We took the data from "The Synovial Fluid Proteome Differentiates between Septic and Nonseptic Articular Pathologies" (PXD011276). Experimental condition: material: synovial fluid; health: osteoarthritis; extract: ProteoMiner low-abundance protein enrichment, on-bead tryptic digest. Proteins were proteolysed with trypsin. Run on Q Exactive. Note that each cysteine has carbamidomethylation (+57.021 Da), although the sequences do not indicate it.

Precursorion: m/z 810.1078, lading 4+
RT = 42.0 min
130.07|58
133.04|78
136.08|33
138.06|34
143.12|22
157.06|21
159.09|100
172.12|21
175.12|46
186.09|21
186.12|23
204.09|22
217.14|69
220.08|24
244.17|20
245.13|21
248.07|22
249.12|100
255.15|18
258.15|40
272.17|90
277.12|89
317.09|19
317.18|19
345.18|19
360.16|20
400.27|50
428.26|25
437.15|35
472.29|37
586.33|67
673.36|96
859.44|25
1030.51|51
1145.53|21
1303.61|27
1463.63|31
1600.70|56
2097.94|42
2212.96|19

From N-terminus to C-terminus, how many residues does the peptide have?
Peptide length = 29 residues.

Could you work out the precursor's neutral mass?
3236.402 Da; that is (m/z − 1.00728) times 4.

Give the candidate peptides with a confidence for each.
FECSSGLMLDGPTEIHCSADGNWSGEKPR
How sure: 99%
Also possible: none

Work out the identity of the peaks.
immonium C(cam) (133.04), immonium W (159.09), y1 (175.12), internal-LM-CO (217.14), internal-CS-CO (220.08), internal-LM (245.13), internal-CS (248.07), a2 (249.12), internal-EK (258.15), y2 (272.17), b2 (277.12), internal-SSGL (345.18), internal-MLD (360.16), y3 (400.27), b3 (437.15), y5 (586.33), y6 (673.36), y7 (859.44), y9 (1030.51), y10 (1145.53), y12 (1303.61), y13 (1463.63), y14 (1600.70), y19 (2097.94), y20 (2212.96)

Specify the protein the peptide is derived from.
Complement factor H (CFH, F7E3H8), residues 184 to 212.

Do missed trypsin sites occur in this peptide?
Zero missed sites.

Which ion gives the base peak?
Assignment for m/z 249.12: a2, i.e. the first 2 residues (FE), charge 1+, minus CO.